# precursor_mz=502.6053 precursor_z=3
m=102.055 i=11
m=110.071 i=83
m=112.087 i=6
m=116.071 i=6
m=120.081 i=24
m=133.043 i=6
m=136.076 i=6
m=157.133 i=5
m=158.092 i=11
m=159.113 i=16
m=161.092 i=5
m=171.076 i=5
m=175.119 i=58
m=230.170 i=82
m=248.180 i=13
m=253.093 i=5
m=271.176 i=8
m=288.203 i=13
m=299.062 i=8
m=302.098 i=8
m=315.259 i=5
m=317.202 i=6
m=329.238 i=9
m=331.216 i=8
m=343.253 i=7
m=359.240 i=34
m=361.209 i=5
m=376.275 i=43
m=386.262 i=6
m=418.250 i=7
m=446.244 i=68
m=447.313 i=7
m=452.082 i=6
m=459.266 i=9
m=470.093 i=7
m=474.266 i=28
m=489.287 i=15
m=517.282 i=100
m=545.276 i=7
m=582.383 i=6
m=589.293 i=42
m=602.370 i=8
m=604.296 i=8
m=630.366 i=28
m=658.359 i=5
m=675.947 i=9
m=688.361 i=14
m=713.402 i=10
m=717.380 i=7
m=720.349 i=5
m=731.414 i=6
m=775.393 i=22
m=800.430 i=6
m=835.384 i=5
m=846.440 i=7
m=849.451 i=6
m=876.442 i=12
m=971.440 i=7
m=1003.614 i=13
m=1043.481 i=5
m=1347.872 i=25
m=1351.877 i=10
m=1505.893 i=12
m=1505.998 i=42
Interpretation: (+229.16)-SEAITSVDDAIR [99%]
Calculated monoisotopic mass: 1504.7936 Da
Explained intensity: 56%
Bonds covered: 11 of 11
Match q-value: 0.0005
Protein: Epidermal growth factor receptor kinase substrate 8-like protein 2 (EPS8L2, Q9H6S3)
Location: 65-76
Protein's organism: Homo sapiens
Order not shown by the fragments: none
Identified fragments:
m=102.055 i=11 immonium E
m=110.071 i=83 ?
m=112.087 i=6 immonium R-NH3
m=116.071 i=6 ?
m=120.081 i=24 ?
m=133.043 i=6 ?
m=136.076 i=6 ?
m=157.133 i=5 ?
m=158.092 i=11 y1-NH3
m=159.113 i=16 ?
m=161.092 i=5 ?
m=171.076 i=5 ?
m=175.119 i=58 y1
m=230.170 i=82 intact tag
m=248.180 i=13 ?
m=253.093 i=5 ?
m=271.176 i=8 y2-NH3
m=288.203 i=13 y2
m=299.062 i=8 ?
m=302.098 i=8 internal DDA
m=315.259 i=5 ?
m=317.202 i=6 b1
m=329.238 i=9 ?
m=331.216 i=8 ?
m=343.253 i=7 ?
m=359.240 i=34 y3
m=361.209 i=5 ?
m=376.275 i=43 ?
m=386.262 i=6 ?
m=418.250 i=7 a2
m=446.244 i=68 b2
m=447.313 i=7 ?
m=452.082 i=6 ?
m=459.266 i=9 ?
m=470.093 i=7 ?
m=474.266 i=28 y4
m=489.287 i=15 a3
m=517.282 i=100 b3
m=545.276 i=7 ?
m=582.383 i=6 ?
m=589.293 i=42 y5
m=602.370 i=8 a4
m=604.296 i=8 ?
m=630.366 i=28 b4
m=658.359 i=5 ?
m=675.947 i=9 ?
m=688.361 i=14 y6
m=713.402 i=10 b5-H2O
m=717.380 i=7 ?
m=720.349 i=5 ?
m=731.414 i=6 b5
m=775.393 i=22 y7
m=800.430 i=6 b6-H2O
m=835.384 i=5 ?
m=846.440 i=7 ?
m=849.451 i=6 ?
m=876.442 i=12 y8
m=971.440 i=7 ?
m=1003.614 i=13 ?
m=1043.481 i=5 ?
m=1347.872 i=25 ?
m=1351.877 i=10 ?
m=1505.893 i=12 ?
m=1505.998 i=42 ?

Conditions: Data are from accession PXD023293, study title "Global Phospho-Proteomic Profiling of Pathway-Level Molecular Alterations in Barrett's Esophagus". Origin (species): Homo sapiens. Sample conditions: material: esophageal biopsy; multiplexed: Barrett's esophagus, paired adjacent normal and non-Barrett's control biopsies. Enzymatic digestion was performed using trypsin. Instrument: Q Exactive HF-X. The software merged each recognised isotope cluster into one peak at charge 1.